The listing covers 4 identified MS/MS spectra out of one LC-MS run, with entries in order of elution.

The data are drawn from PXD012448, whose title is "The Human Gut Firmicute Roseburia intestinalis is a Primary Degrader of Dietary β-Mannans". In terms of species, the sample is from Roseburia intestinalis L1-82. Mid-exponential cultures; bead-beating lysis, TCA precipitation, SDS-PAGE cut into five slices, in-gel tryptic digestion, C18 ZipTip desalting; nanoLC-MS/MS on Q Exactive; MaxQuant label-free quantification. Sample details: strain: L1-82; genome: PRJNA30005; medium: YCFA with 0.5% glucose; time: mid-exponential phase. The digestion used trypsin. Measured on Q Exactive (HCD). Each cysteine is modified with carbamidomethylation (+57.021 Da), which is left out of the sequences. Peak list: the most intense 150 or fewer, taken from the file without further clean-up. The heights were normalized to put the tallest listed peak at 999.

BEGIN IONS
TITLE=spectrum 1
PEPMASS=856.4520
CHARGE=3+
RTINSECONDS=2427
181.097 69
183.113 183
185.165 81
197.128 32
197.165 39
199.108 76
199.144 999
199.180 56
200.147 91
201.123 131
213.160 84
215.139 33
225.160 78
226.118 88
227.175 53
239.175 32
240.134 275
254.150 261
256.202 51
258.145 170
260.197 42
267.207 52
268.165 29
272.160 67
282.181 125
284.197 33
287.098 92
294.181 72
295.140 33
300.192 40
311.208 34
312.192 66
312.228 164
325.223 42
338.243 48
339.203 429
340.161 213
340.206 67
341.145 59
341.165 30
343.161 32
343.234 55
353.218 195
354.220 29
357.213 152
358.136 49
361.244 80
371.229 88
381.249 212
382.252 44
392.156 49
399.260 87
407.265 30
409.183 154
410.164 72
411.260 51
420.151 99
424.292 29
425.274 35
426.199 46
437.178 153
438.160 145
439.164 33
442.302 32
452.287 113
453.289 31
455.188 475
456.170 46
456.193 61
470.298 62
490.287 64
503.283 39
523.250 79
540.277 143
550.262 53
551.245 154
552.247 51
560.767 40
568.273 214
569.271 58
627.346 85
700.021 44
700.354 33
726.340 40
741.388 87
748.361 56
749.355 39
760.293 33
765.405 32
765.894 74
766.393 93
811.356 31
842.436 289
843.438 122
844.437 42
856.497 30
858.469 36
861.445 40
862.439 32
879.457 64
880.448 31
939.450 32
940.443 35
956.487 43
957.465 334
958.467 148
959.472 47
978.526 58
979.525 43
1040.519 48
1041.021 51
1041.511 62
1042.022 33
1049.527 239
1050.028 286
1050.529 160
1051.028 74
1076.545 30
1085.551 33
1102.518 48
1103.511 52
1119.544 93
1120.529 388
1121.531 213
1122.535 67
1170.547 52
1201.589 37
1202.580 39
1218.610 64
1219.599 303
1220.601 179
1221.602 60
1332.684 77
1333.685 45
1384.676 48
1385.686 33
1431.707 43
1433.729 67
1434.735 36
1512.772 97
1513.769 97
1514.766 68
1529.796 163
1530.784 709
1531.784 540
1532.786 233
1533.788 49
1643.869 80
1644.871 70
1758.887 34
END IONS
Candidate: VVISAPAGNDLPTIVYN[+0.9840]TNHETLK, probability 0.98
Calculated monoisotopic mass: 2566.3279 Da
Intensity explained: 71%
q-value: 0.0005
Annotation:
199.14,b2
1530.78,y13
1531.78,y13 iso1
455.19,int PAGND
1120.53,y9
957.47,y8
1219.60,y10
842.44,y7
1050.03,y19++ iso1
240.13,int APA
254.15,int ISA-H2O
1049.53,y19++
1532.79,y13 iso2
568.27,int PAGNDL
340.16,int PAGN
1121.53,y9 iso1
381.25,b4-H2O
183.11,int IS-H2O
1220.60,y10 iso1
312.23,b3
1050.53,y19++ iso2
958.47,y8 iso1
201.12,int IS
282.18,int VIS-H2O
843.44,y7 iso1
452.29,b5-H2O
1512.77,y13-H2O
1513.77,y13-H2O iso1
766.39,y13++ iso1
287.10,int GND
200.15,b2 iso1
226.12,int PAG
371.23,int VISA
741.39,y6
399.26,b4
627.35,y5
213.16,int VI
185.17,int VI-CO
361.24,y3
1643.87,y14
1332.68,y11
199.11,int PT
765.89,y13++
1051.03,y19++ iso3
294.18,int LPT-H2O
1644.87,y14 iso1
181.10,int PT-H2O
1514.77,y13-H2O iso2
1122.54,y9 iso2
1433.73,y12
272.16,int ISA
312.19,int LPT
490.29,y4
470.30,b5
456.19,int PAGND iso1
1221.60,y10 iso2
569.27,int PAGNDL iso1
343.23,y3-H2O
1041.02,y19-H2O++ iso1
411.26,int PTIV
358.14,int AGND
1533.79,y13 iso3
1102.52,y9-H2O
1040.52,y19-H2O++
959.47,y8 iso2
1333.69,y11 iso1
382.25,b4-H2O iso1
260.20,y2
844.44,y7 iso2
560.77,y9++
300.19,int VIS
1202.58,y10-NH3
1201.59,y10-H2O
1434.74,y12 iso1
425.27,int LPTI
940.44,y8-NH3
1758.89,y15
215.14,int TI
343.16,int NDL
939.45,y8-H2O
197.13,int TI-H2O
442.30,a5
453.29,b5-H2O iso1
341.17,int PAGN iso1

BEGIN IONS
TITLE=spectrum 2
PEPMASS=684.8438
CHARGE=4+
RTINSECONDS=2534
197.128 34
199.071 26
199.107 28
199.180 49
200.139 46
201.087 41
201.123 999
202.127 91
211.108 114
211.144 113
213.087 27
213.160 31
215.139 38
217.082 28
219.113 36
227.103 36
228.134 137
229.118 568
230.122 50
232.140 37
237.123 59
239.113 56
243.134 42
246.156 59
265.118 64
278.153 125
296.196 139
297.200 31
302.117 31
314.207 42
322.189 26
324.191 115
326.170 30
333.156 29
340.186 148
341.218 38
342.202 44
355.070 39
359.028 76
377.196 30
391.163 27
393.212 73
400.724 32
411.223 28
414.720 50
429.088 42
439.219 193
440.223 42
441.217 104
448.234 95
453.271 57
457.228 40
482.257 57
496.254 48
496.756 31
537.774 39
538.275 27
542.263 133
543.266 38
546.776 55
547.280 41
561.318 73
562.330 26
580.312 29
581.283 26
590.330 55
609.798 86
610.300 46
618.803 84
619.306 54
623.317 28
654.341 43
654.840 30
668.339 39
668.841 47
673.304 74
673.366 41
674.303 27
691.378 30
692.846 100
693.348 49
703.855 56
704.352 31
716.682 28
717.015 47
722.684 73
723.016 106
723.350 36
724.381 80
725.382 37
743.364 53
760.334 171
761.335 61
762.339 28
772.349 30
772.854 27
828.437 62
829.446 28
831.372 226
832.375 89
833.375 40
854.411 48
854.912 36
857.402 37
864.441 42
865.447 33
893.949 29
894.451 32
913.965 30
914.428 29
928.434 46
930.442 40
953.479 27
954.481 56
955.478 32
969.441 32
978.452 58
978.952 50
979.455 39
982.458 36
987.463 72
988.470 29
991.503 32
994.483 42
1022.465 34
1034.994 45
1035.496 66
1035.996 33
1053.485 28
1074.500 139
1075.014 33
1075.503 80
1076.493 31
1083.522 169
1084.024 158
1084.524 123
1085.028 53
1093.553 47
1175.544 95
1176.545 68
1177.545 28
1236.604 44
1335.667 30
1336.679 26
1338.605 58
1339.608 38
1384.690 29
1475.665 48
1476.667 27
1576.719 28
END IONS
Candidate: EVIDIPLELHTHYTSGVASMTYMK at M+1, probability 0.99
Calculated monoisotopic mass: 2734.3346 Da
Intensity explained: 62%
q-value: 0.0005
Annotation:
201.12,a2
229.12,b2
831.37,y7
439.22,b4-H2O
760.33,y6
1083.52,y19++
1084.02,y19++ iso1
340.19,int PLE
1074.50,y10
228.13,int GVA
542.26,y4
278.15,y2
1084.52,y19++ iso2
324.19,b3-H2O
211.11,b2-H2O
211.14,int IP
723.02,y19+++ iso1
441.22,y3
1175.54,y11
202.13,a2 iso1
832.38,y7 iso1
1075.50,y10 iso1
673.30,y5
722.68,y19+++
987.46,y9
1176.55,y11 iso1
1035.50,y18++ iso1
265.12,int YT
761.34,y6 iso1
237.12,int YT-CO
978.45,y17++
1338.61,y12
453.27,int IPLE
239.11,int HT
590.33,int PLELH
1085.03,y19++ iso3
978.95,y17++ iso1
230.12,b2 iso1
1475.67,y13
1034.99,y18++
342.20,b3
243.13,int LE
440.22,b4-H2O iso1
314.21,a3
457.23,b4
833.38,y7 iso2
930.44,y8
979.46,y17++ iso2
215.14,int LE-CO
1339.61,y12 iso1
543.27,y4 iso1
723.35,y19+++ iso2
1036.00,y18++ iso2
213.16,int VI
326.17,int DIP
691.38,int PLELHT
988.47,y9 iso1
1576.72,y14
1177.55,y11 iso2
762.34,y6 iso2
1476.67,y13 iso1
391.16,int ASMT
674.30,y5 iso1

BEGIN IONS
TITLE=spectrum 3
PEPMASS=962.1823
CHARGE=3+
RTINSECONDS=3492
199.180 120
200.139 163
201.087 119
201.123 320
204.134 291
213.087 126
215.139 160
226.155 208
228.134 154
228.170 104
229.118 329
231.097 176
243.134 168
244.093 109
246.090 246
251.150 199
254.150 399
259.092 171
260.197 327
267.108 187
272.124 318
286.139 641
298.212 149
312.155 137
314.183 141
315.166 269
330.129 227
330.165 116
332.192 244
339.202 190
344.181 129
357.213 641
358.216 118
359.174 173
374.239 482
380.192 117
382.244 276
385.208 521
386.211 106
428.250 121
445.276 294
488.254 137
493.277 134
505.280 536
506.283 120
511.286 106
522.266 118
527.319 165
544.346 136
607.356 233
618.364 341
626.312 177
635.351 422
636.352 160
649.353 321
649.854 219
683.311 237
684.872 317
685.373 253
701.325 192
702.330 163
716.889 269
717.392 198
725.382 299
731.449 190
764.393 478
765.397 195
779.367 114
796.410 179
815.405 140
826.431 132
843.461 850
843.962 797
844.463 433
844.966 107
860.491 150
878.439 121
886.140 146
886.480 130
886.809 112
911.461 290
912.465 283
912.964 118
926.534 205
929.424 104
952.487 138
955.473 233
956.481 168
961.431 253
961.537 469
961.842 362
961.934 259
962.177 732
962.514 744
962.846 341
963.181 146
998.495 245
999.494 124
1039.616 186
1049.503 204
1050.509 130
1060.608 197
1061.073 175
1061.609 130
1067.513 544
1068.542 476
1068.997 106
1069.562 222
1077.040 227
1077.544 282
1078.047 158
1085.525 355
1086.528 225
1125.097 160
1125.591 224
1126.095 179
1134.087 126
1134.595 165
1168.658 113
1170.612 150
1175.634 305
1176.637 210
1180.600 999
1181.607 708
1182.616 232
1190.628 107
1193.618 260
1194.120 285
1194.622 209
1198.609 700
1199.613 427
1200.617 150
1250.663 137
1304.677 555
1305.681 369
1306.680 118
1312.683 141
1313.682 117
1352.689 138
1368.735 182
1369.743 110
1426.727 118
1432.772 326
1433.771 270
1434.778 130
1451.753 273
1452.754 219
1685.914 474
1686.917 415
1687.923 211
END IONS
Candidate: IDGVLHEFSSIPGVKEDVTEIIMNIK at M+1, probability 0.99
Calculated monoisotopic mass: 2882.5099 Da
Intensity explained: 70%
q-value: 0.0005
Annotation:
1180.60,b11-H2O
843.46,y15++
843.96,y15++ iso1
962.51,p+++ iso2
962.18,p+++ iso1
1181.61,b11-H2O iso1
1198.61,b11
286.14,b3
357.21,y3-NH3
1304.68,y11
1067.51,b10-H2O
505.28,y4
385.21,b4
374.24,y3
764.39,b7
1685.91,y15
844.46,y15++ iso2
1199.61,b11 iso1
635.35,b6
1686.92,y15 iso1
254.15,int PGV
1305.68,y11 iso1
961.84,p+++
1085.53,b10
962.85,p+++ iso3
618.36,y5
229.12,b2
260.20,y2
1432.77,y12
201.12,a2
272.12,int DGV
1175.63,y10
911.46,b8
1194.12,y21++ iso1
912.47,b8 iso1
1077.54,b20++ iso1
382.24,int PGVK
1451.75,b14
1433.77,y12 iso1
716.89,y12++
1193.62,y21++
246.09,int MN
998.50,b9
607.36,a6
1182.62,b11-H2O iso2
1077.04,b20++
1086.53,b10 iso1
1125.59,y20++ iso1
1452.75,b14 iso1
1687.92,y15 iso2
1176.64,y10 iso1
1194.62,y21++ iso2
251.15,int LH
717.39,y12++ iso1
1060.61,y9
765.40,b7 iso1
731.45,y6
267.11,int HE
1126.10,y20++ iso2
626.31,int PGVKED
231.10,int TE
359.17,int IMN
243.13,int EI
200.14,int NI-CO
1125.10,y20++
215.14,int EI-CO
636.35,b6 iso1
1078.05,b20++ iso2
228.13,int NI
860.49,y7
1170.61,a11
1200.62,b11 iso2
1352.69,b13
312.16,int VTE-H2O
488.25,y4-NH3
1434.78,y12 iso2
1061.61,y9 iso1
344.18,int TEI
213.09,int TE-H2O
999.49,b9 iso1
506.28,y4 iso1
358.22,int IIM
1306.68,y11 iso2
380.19,int LHE
330.17,int VTE
844.97,y15++ iso3
511.29,int PGVKE
386.21,b4 iso1
228.17,int VK

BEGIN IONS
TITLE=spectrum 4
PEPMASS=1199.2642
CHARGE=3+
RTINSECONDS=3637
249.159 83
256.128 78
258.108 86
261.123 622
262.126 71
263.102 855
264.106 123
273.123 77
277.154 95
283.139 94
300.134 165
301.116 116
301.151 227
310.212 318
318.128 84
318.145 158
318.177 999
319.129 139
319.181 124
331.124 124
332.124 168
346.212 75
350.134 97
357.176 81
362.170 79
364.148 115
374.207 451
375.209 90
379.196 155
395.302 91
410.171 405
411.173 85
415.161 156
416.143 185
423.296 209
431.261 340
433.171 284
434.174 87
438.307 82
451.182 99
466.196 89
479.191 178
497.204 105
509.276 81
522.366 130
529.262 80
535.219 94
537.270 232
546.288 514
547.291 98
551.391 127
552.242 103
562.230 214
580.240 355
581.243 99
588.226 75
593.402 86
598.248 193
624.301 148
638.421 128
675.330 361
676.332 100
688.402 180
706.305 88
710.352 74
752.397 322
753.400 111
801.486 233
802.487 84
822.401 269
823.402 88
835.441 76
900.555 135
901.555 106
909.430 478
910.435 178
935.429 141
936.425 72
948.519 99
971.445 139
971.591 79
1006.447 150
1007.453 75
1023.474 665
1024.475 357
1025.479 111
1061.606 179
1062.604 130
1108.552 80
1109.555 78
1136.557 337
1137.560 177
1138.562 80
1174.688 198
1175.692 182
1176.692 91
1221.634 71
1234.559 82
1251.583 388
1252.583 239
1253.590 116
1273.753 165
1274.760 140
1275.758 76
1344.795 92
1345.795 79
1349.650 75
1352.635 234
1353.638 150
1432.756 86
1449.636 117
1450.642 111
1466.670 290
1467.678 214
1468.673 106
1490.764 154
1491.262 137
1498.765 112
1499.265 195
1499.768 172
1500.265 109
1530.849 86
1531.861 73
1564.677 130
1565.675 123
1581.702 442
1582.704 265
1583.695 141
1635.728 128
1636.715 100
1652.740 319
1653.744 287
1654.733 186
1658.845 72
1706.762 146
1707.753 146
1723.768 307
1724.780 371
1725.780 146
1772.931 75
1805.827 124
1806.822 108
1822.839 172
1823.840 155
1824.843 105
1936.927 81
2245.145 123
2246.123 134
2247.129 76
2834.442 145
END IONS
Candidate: FDFSTPYIYSKPVLIVAADNTDINSFEDINGK at M+2, probability 0.99
Calculated monoisotopic mass: 3592.7613 Da
Intensity explained: 74%
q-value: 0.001
Annotation:
318.18,y3
263.10,b2
1023.47,y9
261.12,int PY
546.29,y5
909.43,y8
374.21,int PYI
1581.70,y14
410.17,b3
1251.58,y11
1724.78,y16 iso1
675.33,y6
1024.48,y9 iso1
580.24,b5-H2O
431.26,y4
1136.56,y10
752.40,int PYIYSK
1652.74,y15
310.21,int PVL
1723.77,y16
1466.67,y13
1653.74,y15 iso1
822.40,y7
1582.70,y14 iso1
1252.58,y11 iso1
1352.64,y12
537.27,int PYIY
301.15,y3-NH3
1467.68,y13 iso1
423.30,int PVLI
1499.27,y27++ iso1
598.25,b5
1654.73,y15 iso2
910.44,y8 iso1
479.19,b4-H2O
1137.56,y10 iso1
1499.77,y27++ iso2
1822.84,y17
332.12,int DFS-H2O
379.20,int YSK
1823.84,y17 iso1
1006.45,y9-NH3
1353.64,y12 iso1
624.30,int PYIYS
1725.78,y16 iso2
1707.75,y16-NH3 iso1
1706.76,y16-NH3
1583.70,y14 iso2
971.45,b8
522.37,int PVLIV
1564.68,y14-NH3
331.12,int DNT
319.18,y3 iso1
1805.83,y17-NH3
264.11,b2 iso1
2245.15,y21
1565.68,y14-NH3 iso1
1449.64,y13-NH3
1253.59,y11 iso2
301.12,int ADN
364.15,int SFE
1498.77,y27++
753.40,int PYIYSK iso1
1025.48,y9 iso2
1450.64,y13-NH3 iso1
1500.27,y27++ iso3
1806.82,y17-NH3 iso1
1468.67,y13 iso2
1824.84,y17 iso2
497.20,b4
676.33,y6 iso1
581.24,b5-H2O iso1
451.18,int DFST
547.29,y5 iso1
350.13,int DFS
277.15,int YI
375.21,int PYI iso1
823.40,y7 iso1
593.40,int PVLIVA
258.11,int AAD
411.17,b3 iso1
249.16,int YI-CO
1234.56,y11-NH3
438.31,int KPVL
357.18,int VAAD
529.26,y5-NH3
1138.56,y10 iso2
362.17,int TPY
1007.45,y9-NH3 iso1
1349.65,b11
1658.85,b14
1221.63,y23-H2O++
262.13,int PY iso1